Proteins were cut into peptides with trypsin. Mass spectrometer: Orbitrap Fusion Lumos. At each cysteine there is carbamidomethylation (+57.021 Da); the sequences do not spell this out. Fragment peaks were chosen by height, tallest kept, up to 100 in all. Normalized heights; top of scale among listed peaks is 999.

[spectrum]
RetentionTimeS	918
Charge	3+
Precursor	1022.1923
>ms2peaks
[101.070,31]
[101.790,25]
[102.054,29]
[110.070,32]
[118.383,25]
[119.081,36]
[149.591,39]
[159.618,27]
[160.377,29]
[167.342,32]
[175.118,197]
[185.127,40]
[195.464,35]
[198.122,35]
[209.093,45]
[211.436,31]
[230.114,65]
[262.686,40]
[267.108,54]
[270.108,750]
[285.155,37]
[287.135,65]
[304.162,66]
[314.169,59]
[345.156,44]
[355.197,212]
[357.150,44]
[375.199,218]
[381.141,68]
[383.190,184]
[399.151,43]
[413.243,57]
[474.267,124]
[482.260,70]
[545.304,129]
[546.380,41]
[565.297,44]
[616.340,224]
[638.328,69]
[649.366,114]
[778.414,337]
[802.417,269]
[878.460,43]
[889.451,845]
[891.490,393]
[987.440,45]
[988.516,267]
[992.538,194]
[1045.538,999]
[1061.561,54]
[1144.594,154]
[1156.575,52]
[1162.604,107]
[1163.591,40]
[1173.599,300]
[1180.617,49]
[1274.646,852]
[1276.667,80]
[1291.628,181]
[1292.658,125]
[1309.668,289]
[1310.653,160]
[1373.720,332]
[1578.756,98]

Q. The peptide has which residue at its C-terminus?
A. It is arginine (R).

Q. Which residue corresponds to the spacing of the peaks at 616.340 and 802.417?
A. The gap is 186.077, which matches tryptophan (W), residue mass 186.079.

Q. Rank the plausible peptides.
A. LAEVVHELTSTEPGDIVTQGVSWAAVAER [99%]

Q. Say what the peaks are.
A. y10 (1045.538); y12 (1274.646); y8 (889.451); int(PGD) (270.108); b8 (891.490); b7 (778.414); y13 (1373.720); y11 (1173.599); b12 (1309.668); y7 (802.417); y9 (988.516); y6 (616.340); y3 (375.199); y1 (175.118); b9 (992.538); int(PGDI) (383.190); b12-H2O (1291.628); y5 (545.304); y4 (474.267); b6 (649.366); b11-H2O (1162.604); b15 (1578.756); int(PGDIV) (482.260); y2 (304.162); y2-NH3 (287.135); int(TQ) (230.114); b3 (314.169); b4 (413.243); int(HE) (267.108); b10-H2O (1061.561); y11-NH3 (1156.575); b11 (1180.617); int(SWA) (345.156); int(EPGD) (399.151); y17²⁺ (878.460); b2 (185.127); int(QGV) (285.155); Imm-H (110.070); Imm-Q (101.070); Imm-E (102.054)

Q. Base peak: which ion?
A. m/z 1045.538 = y10; the last 10 residues (GVSWAAVAER), charge 1+.

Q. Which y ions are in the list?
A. y1, y2, y3, y4, y5, y6, y7, y8, y9, y10, y11, y12, y13 and y17.

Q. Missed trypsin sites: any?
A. No, none.